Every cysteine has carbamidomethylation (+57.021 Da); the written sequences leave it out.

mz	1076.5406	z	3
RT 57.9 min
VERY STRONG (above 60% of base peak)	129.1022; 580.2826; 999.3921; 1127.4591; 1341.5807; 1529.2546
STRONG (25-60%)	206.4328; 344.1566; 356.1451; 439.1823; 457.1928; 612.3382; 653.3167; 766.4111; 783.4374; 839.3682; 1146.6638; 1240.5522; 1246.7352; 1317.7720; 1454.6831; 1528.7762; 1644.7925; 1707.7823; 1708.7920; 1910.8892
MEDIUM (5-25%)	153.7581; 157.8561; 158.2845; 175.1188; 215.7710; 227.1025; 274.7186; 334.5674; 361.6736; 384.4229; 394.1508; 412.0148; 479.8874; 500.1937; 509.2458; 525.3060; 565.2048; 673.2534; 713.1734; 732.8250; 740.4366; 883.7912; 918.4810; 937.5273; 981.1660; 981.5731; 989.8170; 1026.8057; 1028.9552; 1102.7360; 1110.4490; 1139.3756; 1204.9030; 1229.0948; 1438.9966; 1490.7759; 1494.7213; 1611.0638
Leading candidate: [+43.0058]-KPSLSVQPGPIVAPEETLTLQCGSDAGYNR
Match probability: 90%
Chemical formula: C138H223N39O48S; Precursor error: +2.2 ppm; Cleavages seen: 14 of 29; Organism: Homo sapiens; Residues whose order the peaks leave open: P2-Q7, P8-G9, P10-V12, P14-T17, G23-D25, G27-N29
Ions assigned: 175.1188 = y1 | 509.2458 = y4 | 580.2826 = y5 | 839.3682 = y8 | 999.3921 = y9 | 500.1937 = y9 2+ | 1127.4591 = y10 | 1240.5522 = y11 | 1341.5807 = y12 | 1454.6831 = y13 | 1910.8892 = y17 | 1528.7762 = y29 2+ | 783.4374 = b7 | 937.5273 = b9 | 1246.7352 = b12 | 1317.7720 = b13 | 1110.4490 = y10-NH3 | 766.4111 = b7-NH3 | 356.1451 = int. PEE | 457.1928 = int. PEET | 612.3382 = int. PSLSVQ

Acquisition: Sampled organism(s): Homo sapiens. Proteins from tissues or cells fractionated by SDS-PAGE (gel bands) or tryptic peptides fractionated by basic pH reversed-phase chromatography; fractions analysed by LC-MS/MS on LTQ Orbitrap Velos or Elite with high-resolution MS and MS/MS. Recorded for this sample: clinical group: histologically normal; time: adult; material: monocytes; extract: basic reversed-phase peptide fractionation; method: basic reversed-phase fractionation, LTQ Orbitrap Elite; fraction: 14. Protein digestion was performed with trypsin. Fragmentation used: HCD.